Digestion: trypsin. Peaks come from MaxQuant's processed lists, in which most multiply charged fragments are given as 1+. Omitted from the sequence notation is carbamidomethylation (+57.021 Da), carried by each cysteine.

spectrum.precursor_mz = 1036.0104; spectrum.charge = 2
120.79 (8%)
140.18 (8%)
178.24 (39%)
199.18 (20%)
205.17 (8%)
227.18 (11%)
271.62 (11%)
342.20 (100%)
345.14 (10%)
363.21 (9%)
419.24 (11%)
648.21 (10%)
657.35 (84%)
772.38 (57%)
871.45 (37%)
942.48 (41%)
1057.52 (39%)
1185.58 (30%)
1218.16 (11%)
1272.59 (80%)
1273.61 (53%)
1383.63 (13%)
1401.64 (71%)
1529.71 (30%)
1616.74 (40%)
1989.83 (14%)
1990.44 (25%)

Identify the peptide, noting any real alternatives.
IIDLSQESQDAVDTHIMR
Certainty: 0.99

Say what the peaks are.
mz,ion
199.18,a2
227.18,b2
342.20,b3
345.14,int(SQE)
419.24,y3
657.35,y5
772.38,y6
871.45,y7
942.48,y8
1057.52,y9
1185.58,y10
1272.59,y11
1383.63,y12-H2O
1401.64,y12
1529.71,y13
1616.74,y14

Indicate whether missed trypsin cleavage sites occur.
No.